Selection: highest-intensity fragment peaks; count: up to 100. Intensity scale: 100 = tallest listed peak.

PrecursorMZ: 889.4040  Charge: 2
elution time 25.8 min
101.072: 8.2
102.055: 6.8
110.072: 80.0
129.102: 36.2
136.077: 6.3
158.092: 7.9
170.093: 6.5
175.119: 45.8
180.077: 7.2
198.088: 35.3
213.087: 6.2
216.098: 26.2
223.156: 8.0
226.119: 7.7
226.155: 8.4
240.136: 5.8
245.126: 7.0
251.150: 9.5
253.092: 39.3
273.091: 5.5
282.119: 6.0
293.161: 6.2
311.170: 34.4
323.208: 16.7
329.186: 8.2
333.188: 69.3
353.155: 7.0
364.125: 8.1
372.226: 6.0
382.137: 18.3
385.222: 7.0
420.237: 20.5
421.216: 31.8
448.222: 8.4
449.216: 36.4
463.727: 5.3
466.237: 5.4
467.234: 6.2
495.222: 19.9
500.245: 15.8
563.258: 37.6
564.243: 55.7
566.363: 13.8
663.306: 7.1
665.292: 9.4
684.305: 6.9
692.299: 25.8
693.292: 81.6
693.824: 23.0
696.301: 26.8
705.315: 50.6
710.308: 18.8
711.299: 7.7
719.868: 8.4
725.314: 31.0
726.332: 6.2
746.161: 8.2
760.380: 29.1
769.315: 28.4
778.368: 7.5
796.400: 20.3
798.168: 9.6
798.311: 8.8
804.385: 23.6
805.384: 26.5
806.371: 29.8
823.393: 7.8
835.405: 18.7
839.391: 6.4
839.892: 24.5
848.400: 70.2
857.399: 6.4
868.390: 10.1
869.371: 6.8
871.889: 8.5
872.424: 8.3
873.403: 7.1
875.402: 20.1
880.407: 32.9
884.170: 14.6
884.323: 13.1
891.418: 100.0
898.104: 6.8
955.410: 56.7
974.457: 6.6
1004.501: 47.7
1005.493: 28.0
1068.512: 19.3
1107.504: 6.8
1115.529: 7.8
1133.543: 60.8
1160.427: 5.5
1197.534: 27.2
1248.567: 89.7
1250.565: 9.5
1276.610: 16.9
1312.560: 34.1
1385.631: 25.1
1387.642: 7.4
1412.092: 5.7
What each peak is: 175.12 is y1+ +R | 333.19 is y3+ +AS | 448.22 is y4+ +D | 769.32 is y7+ +SSM(+15.99) | 868.39 is y8+ +V | 955.41 is y9+ +S | 1068.51 is y10+ +I | 1197.53 is y11+ +E | 1312.56 is y12+ +D | 725.31 is y13++ +H | 216.10 is b2+ +QS | 329.19 is b3+ +I | 466.24 is b4+ +H | 710.31 is b6+ +DE | 823.39 is b7+ +I | 158.09 is y1-NH3+ | 245.13 is y2-NH3+ | 705.32 is y7-CH4SO+ | 804.39 is y8-CH4SO+ | 891.42 is y9-CH4SO+ | 1004.50 is y10-CH4SO+ | 1133.54 is y11-CH4SO+ | 1248.57 is y12-CH4SO+ | 1385.63 is y13-CH4SO+ | 198.09 is b2-H2O+ | 311.17 is b3-H2O+ | 449.22 is b4-NH3+ | 563.26 is b5-H2O+ | 564.24 is b5-NH3+ | 692.30 is b6-H2O+ | 693.29 is b6-NH3+ | 805.38 is b7-H2O+ | 806.37 is b7-NH3+ | 101.07 is a1+ | 880.41 is precursor-H2O++ | 223.16 is internal-IH-CO | 251.15 is internal-IH | 253.09 is internal-HD | 364.13 is internal-HDE-H2O | 382.14 is internal-HDE | 495.22 is internal-IHDE | 102.06 is imm(E) | 110.07 is imm(H)
Best hit: QSIHDEISVSSM(+15.99)DASR [0.99]
Modified residues: oxidation on M12
Elemental formula: C70H116N22O30S
Monoisotopic mass: 1776.7948 Da
Error: -0.8 ppm
Explained intensity: 66%
Backbone bonds with an ion: 11 of 15
Protein match: A-kinase anchor protein 9 (AKAP9, Q99996)
Precursor neutral mass: 1776.793 Da

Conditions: Sample origin: Homo sapiens. Recorded for this sample: material: purified centrosomes; extract: centrosome fraction; method: nanoLC-MS/MS, Q Exactive. Proteolysis: trypsin. The fragmentation method was HCD.